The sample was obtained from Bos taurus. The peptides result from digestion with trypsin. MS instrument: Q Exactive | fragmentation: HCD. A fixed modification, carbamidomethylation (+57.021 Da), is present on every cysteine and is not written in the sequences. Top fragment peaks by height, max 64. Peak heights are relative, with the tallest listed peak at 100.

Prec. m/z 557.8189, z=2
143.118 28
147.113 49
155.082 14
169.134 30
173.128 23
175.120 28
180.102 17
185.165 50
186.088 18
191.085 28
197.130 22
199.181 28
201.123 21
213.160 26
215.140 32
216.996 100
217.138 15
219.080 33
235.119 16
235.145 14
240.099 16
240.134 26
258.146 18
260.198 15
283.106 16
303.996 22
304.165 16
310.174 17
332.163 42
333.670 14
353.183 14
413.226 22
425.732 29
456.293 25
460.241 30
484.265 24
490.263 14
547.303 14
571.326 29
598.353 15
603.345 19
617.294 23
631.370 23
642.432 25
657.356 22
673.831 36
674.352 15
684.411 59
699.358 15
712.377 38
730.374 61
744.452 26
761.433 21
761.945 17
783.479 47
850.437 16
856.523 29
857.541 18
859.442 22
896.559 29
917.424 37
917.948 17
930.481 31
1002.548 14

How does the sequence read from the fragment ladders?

The 2+ precursor at m/z 557.8189 corresponds to a neutral mass of 1113.623 Da.

In the y series, reading runs from the C-terminus and begins at water plus a proton (19.018):
y1 175.120: +156.102 = R
y? 456.293: +281.173 = a stretch of undetermined residues
y? 571.326: +115.033 = D
y? 684.411: +113.085 = L/I
y? 783.479: +99.068 = V
y? 896.559: +113.080 = L/I
Subtracting the last y ion from MH+: 218.07 = a gap (could be A + M(+15.99), or M + S, in either order)

b ions: N-terminus first, starting mass one proton (1.007):
b2 219.080: +218.073 = a gap (could be A + M(+15.99), or M + S, in either order)
b3 332.163: +113.083 = L/I
b? 730.374: +398.211 = a stretch of undetermined residues
The gap from the last b ion to the whole peptide (MH+, less water) is 366.25, which corresponds to a stretch of undetermined residues

From b 730.374, y 456.293 and the neutral mass: 71.03 = A
From b 730.374, y 175.120 and the neutral mass: 210.14 = a gap (could be L/I + P, in either order)

Together the steps give <218.073>LVLDA<210.14>R, with each open stretch written as its mass. I and L are not distinguished.

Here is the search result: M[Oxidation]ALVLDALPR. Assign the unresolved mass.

Gap 218.073 -> M[Oxidation]A (218.073)
Gap 210.14 -> LP (210.137)
Peptide mass: 1113.622 Da (calculated).

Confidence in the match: 0.99
Fragment matches:
y1	175.120
y4	456.293
y5	571.326
y6	684.411
y7	783.479
y8	896.559
b2	219.080
b3	332.163
b7	730.374
b2-64	155.082
b4-18	413.226
b7-18	712.377
a2	191.085
a3	304.165